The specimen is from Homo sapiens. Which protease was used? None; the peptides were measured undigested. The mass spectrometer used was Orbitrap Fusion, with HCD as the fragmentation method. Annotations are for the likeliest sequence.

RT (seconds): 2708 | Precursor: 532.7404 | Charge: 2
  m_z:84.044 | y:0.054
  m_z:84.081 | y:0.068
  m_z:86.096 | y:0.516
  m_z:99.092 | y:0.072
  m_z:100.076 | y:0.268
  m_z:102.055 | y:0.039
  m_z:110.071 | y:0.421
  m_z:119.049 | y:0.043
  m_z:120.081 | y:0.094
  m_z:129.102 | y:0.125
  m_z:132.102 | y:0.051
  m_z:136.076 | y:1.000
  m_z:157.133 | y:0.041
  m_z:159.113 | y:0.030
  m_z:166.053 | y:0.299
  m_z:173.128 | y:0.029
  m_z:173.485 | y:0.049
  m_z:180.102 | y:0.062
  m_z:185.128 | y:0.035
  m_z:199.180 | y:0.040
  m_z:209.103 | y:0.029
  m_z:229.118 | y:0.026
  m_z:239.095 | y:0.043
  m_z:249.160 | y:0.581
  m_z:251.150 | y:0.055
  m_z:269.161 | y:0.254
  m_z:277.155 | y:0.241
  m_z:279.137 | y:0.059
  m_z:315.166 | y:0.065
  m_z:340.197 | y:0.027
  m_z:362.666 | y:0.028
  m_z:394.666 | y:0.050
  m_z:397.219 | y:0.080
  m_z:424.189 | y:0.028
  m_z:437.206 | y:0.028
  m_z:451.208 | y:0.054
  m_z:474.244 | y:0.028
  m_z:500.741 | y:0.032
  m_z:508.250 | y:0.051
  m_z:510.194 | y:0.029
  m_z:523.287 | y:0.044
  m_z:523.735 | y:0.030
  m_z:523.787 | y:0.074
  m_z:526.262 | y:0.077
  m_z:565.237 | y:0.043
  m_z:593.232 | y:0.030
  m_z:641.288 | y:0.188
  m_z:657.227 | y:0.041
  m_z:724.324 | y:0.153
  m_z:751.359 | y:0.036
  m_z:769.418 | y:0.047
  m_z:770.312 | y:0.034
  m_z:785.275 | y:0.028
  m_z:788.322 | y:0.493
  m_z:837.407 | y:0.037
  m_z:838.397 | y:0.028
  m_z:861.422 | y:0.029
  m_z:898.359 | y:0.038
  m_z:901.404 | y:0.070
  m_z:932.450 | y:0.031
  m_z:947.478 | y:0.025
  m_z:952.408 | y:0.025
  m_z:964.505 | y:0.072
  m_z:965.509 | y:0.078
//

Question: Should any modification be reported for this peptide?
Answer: Yes, specifically oxidation on M3.

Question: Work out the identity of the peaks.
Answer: y1 +L = 132.102, y2 +H = 269.161, y3 +A = 340.197, y4 +G = 397.219, y5 +E = 526.262, y6 +D = 641.288, y7 +M(+15.99) = 788.322, y7²⁺ = 394.666, y8 +L = 901.404, y8²⁺ = 451.208, b2 +YL = 277.155, b3 +M(+15.99) = 424.189, y2-H2O = 251.150, y5-H2O = 508.250, y7-CH4SO = 724.324, y7-H2O = 770.312, y7-CH4SO²⁺ = 362.666, y8-CH4SO = 837.407, a2 = 249.160, parent-CH4SO²⁺ = 500.741, parent-H2O²⁺ = 523.735, int(AH) = 209.103, imm E-H2O = 84.044, imm L/I = 86.096, imm E = 102.055, imm H = 110.071, imm Y = 136.076

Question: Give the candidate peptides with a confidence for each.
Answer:
1. YLM(+15.99)DEGAHL	firm

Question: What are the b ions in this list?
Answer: b2 and b3.

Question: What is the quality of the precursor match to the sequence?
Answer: +1.7 ppm, based on a calculated m/z of 532.7395.